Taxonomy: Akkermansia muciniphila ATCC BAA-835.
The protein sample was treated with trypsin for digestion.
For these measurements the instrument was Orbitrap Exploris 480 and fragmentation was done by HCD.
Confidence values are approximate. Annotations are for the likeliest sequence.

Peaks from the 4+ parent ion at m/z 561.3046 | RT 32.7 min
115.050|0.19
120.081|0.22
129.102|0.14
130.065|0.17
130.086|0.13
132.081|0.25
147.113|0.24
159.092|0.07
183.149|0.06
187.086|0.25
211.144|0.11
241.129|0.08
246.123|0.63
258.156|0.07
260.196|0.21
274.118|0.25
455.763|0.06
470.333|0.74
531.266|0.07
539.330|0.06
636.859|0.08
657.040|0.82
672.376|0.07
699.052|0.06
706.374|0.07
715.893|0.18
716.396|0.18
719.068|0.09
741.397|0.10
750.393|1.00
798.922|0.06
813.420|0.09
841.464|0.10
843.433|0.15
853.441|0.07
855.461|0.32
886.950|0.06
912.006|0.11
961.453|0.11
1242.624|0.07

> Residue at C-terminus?
The residue is lysine (K).

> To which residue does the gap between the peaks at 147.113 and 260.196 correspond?
The spacing of 113.083 matches leucine or isoleucine (L/I), whose residue mass is 113.084.

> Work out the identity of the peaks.
- y1, 147.113
- y2, 260.196
- y4, 470.333
- y6, 716.396
- y11 2+, 636.859
- y12 2+, 672.376
- y13 2+, 715.893
- y18 3+, 657.040
- y19 3+, 719.068
- b2, 274.118
- b4, 531.266
- b6, 741.397
- b16 2+, 886.950
- y1-H2O, 129.102
- y1-NH3, 130.086
- a2, 246.123
- int. PL-CO, 183.149
- int. PL, 211.144
- int. TR, 258.156
- imm. F, 120.081
- imm. W, 159.092

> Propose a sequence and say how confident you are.
SWTRPLASAGRPVFMDPLIK (90%)